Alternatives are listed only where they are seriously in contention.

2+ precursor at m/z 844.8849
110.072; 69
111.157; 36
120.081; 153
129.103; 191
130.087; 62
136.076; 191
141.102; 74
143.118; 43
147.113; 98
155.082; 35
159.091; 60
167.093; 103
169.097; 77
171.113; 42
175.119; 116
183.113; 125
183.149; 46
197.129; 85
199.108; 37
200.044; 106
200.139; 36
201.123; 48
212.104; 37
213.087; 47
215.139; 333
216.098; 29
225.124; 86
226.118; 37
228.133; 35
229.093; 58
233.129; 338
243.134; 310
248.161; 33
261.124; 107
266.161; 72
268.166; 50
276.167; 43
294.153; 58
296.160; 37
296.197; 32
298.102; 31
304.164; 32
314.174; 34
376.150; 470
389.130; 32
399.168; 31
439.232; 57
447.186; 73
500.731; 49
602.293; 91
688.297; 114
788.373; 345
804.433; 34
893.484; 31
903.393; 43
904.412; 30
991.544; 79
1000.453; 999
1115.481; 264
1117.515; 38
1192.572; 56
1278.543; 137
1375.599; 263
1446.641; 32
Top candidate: ELAPYDPDWYYTR - 0.99
PTMs: none | Precursor mass error: +2.0 ppm | Cleavages seen: 11 of 12 | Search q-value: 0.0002 | Order not shown by the fragments: E1-L2
Fragment matches: 136.076 (Imm-Y), 141.102 (AP-CO internal), 159.091 (Imm-W), 169.097 (AP internal), 175.119 (y1), 213.087 (DP internal), 215.139 (a2), 225.124 (b2-H2O), 233.129 (PY-CO internal), 243.134 (b2), 261.124 (PY internal), 276.167 (y2), 296.160 (b3-H2O), 314.174 (b3), 376.150 (PYD internal), 399.168 (PDW internal), 439.232 (y3), 447.186 (APYD internal), 500.731 (y7^2+), 602.293 (y4), 688.297 (y10^2+), 788.373 (y5), 903.393 (y6), 1000.453 (y7), 1115.481 (y8), 1278.543 (y9), 1375.599 (y10), 1446.641 (y11)

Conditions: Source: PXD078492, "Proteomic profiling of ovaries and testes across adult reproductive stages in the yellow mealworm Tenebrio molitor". organism=Tenebrio molitor. Digest: trypsin. Instrument: Q Exactive HF; fragmentation: HCD.